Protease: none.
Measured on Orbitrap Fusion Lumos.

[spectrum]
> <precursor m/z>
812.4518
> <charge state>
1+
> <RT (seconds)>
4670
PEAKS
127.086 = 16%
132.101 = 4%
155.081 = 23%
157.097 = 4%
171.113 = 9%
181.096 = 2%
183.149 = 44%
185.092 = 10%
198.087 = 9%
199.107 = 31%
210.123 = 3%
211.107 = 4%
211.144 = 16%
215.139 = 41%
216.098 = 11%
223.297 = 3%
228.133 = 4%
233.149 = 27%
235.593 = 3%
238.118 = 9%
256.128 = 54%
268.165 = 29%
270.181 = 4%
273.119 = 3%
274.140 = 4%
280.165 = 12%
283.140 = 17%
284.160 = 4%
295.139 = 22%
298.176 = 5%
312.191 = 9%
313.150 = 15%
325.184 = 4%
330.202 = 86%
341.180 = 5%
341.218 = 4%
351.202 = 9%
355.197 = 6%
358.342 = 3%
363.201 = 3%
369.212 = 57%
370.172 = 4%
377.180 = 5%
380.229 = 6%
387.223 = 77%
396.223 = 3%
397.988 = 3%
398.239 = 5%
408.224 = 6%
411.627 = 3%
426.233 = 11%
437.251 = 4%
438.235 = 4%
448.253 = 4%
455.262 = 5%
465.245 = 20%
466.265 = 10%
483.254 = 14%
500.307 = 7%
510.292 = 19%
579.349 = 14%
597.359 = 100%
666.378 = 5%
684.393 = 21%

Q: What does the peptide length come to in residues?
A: 9 residues.

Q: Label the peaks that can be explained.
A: 127.086 (int GP-CO); 132.101 (y1+); 155.081 (int GP); 157.097 (int SP-CO); 171.113 (int IG); 181.096 (int PT-H2O); 183.149 (int PI-CO); 185.092 (int SP); 199.107 (int PT); 211.144 (int PI); 215.139 (y2-H2O+); 216.098 (b3+); 233.149 (y2+); 238.118 (int ASP-H2O); 256.128 (int ASP); 268.165 (int PIG); 280.165 (int SPI-H2O); 295.139 (b4-H2O+); 298.176 (int SPI); 312.191 (y3-H2O+); 313.150 (b4+); 330.202 (y3+); 355.197 (int SPIG); 369.212 (y4-H2O+); 387.223 (y4+); 398.239 (a5+); 408.224 (b5-H2O+); 426.233 (b5+); 455.262 (a6+); 465.245 (b6-H2O+); 466.265 (int PIGPT); 483.254 (b6+); 500.307 (y5+); 579.349 (y6-H2O+); 597.359 (y6+); 666.378 (y7-H2O+); 684.393 (y7+)

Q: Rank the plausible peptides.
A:
* GASPIGPTL 99%

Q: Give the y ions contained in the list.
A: y1, y2, y3, y4, y5, y6 and y7.

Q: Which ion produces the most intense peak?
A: m/z 597.359 is assigned as y6+, that is, the last 6 residues (PIGPTL), charge 1+.